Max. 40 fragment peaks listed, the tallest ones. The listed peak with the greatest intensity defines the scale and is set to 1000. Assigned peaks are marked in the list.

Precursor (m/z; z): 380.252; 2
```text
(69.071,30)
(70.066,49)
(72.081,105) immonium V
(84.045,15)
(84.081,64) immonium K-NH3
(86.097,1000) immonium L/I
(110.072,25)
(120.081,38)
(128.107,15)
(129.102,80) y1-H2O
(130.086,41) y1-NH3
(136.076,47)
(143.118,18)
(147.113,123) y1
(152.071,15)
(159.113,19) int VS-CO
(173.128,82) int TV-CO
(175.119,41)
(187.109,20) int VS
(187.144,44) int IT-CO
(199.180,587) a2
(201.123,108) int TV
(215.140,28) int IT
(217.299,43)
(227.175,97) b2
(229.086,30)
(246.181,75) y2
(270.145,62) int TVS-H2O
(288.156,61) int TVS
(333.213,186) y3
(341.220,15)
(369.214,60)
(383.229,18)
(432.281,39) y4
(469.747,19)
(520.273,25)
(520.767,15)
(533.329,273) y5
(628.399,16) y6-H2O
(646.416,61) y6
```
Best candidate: IITVSVK
Confidence: confident
Formula: C35H66N8O10 | Backbone bonds with an ion: 6 of 6 | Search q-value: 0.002 | Source protein: Eukaryotic translation initiation factor 4 gamma 3 (Eif4g3, Q80XI3) | Protein positions: 710-716 | Residues the ladder does not order: none

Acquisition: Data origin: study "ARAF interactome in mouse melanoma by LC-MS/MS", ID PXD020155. The biological source of the sample is Mus musculus. Sample conditions: strain: NRAS-mutated mouse melanoma cells; material: cultured melanoma cells; medium: HAM F-12 with 10% fetal bovine serum; extract: anti-ARAF immunoprecipitation, on-bead tryptic digest. Protease: trypsin. Fragmentation was carried out by HCD, with Q Exactive HF-X as the instrument.